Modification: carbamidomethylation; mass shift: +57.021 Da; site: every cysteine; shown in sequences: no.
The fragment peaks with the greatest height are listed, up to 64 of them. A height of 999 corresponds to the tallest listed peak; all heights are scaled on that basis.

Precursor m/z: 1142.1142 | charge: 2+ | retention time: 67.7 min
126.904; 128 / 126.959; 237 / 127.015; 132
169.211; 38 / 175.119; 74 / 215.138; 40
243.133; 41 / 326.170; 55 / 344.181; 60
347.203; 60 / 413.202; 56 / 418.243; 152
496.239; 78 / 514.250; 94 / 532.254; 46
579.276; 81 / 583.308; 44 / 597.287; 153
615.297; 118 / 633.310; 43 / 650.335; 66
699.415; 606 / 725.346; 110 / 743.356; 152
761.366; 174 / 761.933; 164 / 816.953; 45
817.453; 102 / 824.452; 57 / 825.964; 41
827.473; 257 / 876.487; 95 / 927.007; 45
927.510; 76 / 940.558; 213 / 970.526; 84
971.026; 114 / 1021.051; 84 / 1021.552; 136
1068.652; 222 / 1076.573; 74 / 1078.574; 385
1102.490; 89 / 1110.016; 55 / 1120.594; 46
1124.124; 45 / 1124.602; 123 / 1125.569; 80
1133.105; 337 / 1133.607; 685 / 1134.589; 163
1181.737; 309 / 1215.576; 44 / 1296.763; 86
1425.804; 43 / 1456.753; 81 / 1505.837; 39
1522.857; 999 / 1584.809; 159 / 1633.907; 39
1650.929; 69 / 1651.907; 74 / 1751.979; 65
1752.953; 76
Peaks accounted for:
175.119	y1+ +R
347.203	y3+ +AT
418.243	y4+ +A
699.415	y7+ +PAI
827.473	y8+ +Q
940.558	y9+ +L
1068.652	y10+ +K
1181.737	y11+ +I
1296.763	y12+ +D
1425.804	y13+ +E
1522.857	y14+ +P
761.933	y14++
1650.929	y15+ +Q
825.964	y15++
1751.979	y16+ +T
876.487	y16++
927.007	y17++ +T
970.526	y18++ +S
1021.051	y19++ +T
243.133	b2+ +EL
344.181	b3+ +T
633.310	b6+ +STT
761.366	b7+ +Q
1102.490	b10+ +PED
1215.576	b11+ +I
1456.753	b13+ +KL
1584.809	b14+ +Q
1505.837	y14-NH3+
816.953	y15-H2O++
817.453	y15-NH3++
326.170	b3-H2O+
413.202	b4-H2O+
514.250	b5-H2O+
615.297	b6-H2O+
743.356	b7-H2O+
215.138	a2+
1133.105	precursor-H2O++
1133.607	precursor-NH3++
583.308	internal PEDIK
927.510	y17++ iso1
971.026	y18++ iso1
1021.552	y19++ iso1
Candidate: ELTSTTQPEDIKLQPAIAATR
Est. probability: 0.99
Other contenders: none
Mods: none
Share of listed intensity explained: 74%
Bond coverage: 16 of 20
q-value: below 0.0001
Precursor neutral mass: 2282.214 Da
Residues whose order the peaks leave open: E1-L2, P15-I17, A19-T20

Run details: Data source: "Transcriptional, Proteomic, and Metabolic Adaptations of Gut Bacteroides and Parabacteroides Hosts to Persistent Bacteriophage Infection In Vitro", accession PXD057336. Digest: trypsin. Setup: Orbitrap Exploris 480, HCD.